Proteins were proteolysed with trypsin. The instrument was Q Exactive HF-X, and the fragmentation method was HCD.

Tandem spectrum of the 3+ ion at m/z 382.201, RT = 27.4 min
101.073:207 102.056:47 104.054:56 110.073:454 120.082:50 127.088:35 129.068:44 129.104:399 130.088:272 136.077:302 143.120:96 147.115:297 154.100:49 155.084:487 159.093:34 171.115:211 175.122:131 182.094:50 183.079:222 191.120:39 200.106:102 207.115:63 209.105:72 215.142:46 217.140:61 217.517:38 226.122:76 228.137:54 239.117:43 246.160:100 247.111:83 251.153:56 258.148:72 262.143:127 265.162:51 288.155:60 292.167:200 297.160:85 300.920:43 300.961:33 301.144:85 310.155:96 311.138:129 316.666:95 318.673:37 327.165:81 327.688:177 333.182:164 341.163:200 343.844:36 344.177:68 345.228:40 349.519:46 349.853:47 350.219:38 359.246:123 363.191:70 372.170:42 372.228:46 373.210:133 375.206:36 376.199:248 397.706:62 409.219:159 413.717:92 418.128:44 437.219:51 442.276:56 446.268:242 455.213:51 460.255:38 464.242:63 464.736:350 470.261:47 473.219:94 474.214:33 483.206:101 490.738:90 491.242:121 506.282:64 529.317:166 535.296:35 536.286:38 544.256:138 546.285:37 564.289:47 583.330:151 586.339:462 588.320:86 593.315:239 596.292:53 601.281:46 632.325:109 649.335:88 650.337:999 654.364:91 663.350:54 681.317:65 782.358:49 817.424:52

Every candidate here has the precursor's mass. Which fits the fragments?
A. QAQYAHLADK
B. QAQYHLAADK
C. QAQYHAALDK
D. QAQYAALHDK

Candidate A: QAQYAHLADK. How many b and y ions does each candidate match? 11 for A, 8 for B, 8 for C and 9 for D.

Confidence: very strong, 99%
Peak annotations:
m/z 110.073: imm. H
m/z 129.104: y1-H2O
m/z 464.736: y8-NH3^2
m/z 136.077: imm. Y
m/z 147.115: y1
m/z 130.088: y1-NH3
m/z 376.199: prec-H2O^3
m/z 446.268: y4
m/z 183.079: b2-NH3
m/z 101.073: a1
m/z 292.167: y5^2
m/z 341.163: b6-H2O^2
m/z 327.688: y6^2
m/z 333.182: y3
m/z 409.219: y7^2
m/z 583.330: y5
m/z 544.256: b5-H2O
m/z 311.138: b3-NH3
m/z 262.143: y2
m/z 200.106: b2
m/z 310.155: b3-H2O
m/z 473.219: b4-H2O
m/z 654.364: y6
m/z 490.738: b9-H2O^2
m/z 209.105: int AH
m/z 681.317: b6-H2O
m/z 464.242: y8-H2O^2
m/z 397.706: b7-H2O^2
m/z 251.153: int HL
m/z 817.424: y7
m/z 437.219: int HLAD
m/z 182.094: b2-H2O
m/z 372.170: int YAH